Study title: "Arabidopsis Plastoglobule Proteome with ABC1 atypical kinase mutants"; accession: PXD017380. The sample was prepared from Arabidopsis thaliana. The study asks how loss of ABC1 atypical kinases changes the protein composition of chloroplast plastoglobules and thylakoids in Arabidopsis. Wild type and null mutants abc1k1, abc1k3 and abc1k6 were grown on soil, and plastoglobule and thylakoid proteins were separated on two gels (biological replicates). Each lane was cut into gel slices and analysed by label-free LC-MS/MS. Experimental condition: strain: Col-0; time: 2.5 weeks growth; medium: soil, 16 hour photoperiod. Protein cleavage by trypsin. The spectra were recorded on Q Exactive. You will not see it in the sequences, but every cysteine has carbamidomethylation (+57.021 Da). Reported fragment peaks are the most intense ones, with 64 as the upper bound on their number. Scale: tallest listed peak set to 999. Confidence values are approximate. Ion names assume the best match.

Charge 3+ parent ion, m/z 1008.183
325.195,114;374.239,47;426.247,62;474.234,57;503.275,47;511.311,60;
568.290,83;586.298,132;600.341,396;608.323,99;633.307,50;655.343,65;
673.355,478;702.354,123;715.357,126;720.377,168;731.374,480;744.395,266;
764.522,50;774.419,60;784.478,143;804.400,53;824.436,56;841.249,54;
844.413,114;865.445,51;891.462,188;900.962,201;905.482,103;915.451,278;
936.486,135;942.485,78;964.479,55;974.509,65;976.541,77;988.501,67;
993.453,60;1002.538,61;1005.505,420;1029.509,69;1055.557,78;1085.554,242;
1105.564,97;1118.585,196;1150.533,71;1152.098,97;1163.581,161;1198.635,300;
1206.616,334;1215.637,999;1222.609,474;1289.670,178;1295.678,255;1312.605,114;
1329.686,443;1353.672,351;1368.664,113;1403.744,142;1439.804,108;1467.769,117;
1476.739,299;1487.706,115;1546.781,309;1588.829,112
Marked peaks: 673.355 -> y6 | 744.395 -> y7 | 891.462 -> y8 | 1005.505 -> y9 | 1118.585 -> y10 | 1215.637 -> y11 | 608.323 -> y11 2+ | 1329.686 -> y12 | 1476.739 -> y13 | 900.962 -> y17 2+ | 774.419 -> b7 | 1002.538 -> b9 | 1222.609 -> b11 | 1546.781 -> b15 | 655.343 -> y6-H2O | 474.234 -> b4-H2O | 586.298 -> internal PGGIFN
Sequence: QYSLPKGEVGYPGGIFNPLNFAPTQEAK (strong, 90%)
Mods: none
Molecular formula: C140H208N34O41
Matched intensity: 43%
Bond coverage: 11 of 27
Neutral mass: 3021.527 Da
Order not shown by the fragments: Q1-G7, E8-V9, G10-Y11, P12-I15, P23-K28